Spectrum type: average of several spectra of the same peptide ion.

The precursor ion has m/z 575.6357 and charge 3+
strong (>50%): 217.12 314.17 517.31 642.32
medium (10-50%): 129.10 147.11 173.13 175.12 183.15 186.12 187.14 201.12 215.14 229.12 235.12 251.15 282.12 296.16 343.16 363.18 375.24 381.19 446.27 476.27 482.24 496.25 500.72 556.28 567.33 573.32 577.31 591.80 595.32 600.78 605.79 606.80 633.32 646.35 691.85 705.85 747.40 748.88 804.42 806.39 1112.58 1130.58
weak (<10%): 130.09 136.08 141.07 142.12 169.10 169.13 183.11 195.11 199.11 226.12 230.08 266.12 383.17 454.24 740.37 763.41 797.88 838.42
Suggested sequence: LTGSHVPAGTGTEAASLR, high
Bonds covered: 11 of 17
Ion assignments:
175.12: y1
187.14: a2
215.14: b2
226.12: internal-PAG
282.12: internal-GSH
375.24: y3
381.19: internal-GSHV
383.17: internal-TGSH
446.27: y4
496.25: b5
517.31: y5
567.33: a6
577.31: b6-H2O
595.32: b6
646.35: y6
747.40: y7
763.41: b8
804.42: y8
1112.58: y12-H2O
1130.58: y12

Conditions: Sample: Escherichia coli. Note that fragmentation was by HCD.